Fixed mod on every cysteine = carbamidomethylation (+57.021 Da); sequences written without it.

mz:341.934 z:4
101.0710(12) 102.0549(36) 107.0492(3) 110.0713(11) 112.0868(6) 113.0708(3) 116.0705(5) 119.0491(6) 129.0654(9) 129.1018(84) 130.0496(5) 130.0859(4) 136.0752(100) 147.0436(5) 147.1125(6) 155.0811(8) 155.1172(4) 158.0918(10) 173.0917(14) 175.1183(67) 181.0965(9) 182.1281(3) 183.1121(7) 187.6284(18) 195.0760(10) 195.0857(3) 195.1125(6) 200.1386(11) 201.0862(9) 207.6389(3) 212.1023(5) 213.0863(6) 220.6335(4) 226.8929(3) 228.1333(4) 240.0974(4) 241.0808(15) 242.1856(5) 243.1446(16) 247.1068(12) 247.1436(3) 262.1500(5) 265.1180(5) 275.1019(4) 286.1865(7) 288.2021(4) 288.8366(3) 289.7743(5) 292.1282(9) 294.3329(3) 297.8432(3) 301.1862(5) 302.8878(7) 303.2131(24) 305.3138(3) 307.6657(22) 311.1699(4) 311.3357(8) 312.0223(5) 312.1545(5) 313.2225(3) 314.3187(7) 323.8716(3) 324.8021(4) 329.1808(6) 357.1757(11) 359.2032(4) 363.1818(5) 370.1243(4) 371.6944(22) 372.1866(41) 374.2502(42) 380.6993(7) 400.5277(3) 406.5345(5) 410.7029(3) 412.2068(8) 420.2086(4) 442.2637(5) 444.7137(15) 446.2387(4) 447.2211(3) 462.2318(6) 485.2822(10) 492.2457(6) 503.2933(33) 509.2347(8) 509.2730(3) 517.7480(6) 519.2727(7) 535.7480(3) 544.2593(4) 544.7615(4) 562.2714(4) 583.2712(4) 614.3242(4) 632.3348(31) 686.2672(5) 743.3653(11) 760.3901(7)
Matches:
1) LKAEYQEEAKR: very strong, 99%
Theoretical neutral mass: 1363.7096 Da
Intensity explained: 58%
Protein: Desmoplakin (Dsp, E9Q557)
Protein positions: 1342-1352
Observed mass: 1363.707 Da
Peak identities: 175.1183 = y1; 303.2131 = y2; 374.2502 = y3; 187.6284 = y3^2; 503.2933 = y4; 632.3348 = y5; 760.3901 = y6; 380.6993 = y6^2; 462.2318 = y7^2; 562.2714 = y9^2; 242.1856 = b2; 313.2225 = b3; 442.2637 = b4; 158.0918 = y1-NH3; 286.1865 = y2-NH3; 485.2822 = y4-H2O; 243.1446 = y4-H2O^2; 614.3242 = y5-H2O; 307.6657 = y5-H2O^2; 743.3653 = y6-NH3; 371.6944 = y6-H2O^2; 372.1866 = y6-NH3^2; 517.7480 = y8-H2O^2; 173.0917 = internal AE-CO; 200.1386 = internal KA; 201.0862 = internal AE; 292.1282 = internal YQ; 311.1699 = internal KAE-H2O; 329.1808 = internal KAE; 492.2457 = internal KAEY; 101.0710 = Q immonium; 102.0549 = E immonium; 112.0868 = R-NH3 immonium; 136.0752 = Y immonium

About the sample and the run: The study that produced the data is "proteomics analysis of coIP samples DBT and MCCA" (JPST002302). Material from Mus musculus was analysed. Sample conditions: genotype: wild type; treatment: IgG control pull-down. Digested with trypsin. Mass spectrometer Q Exactive, fragmentation HCD.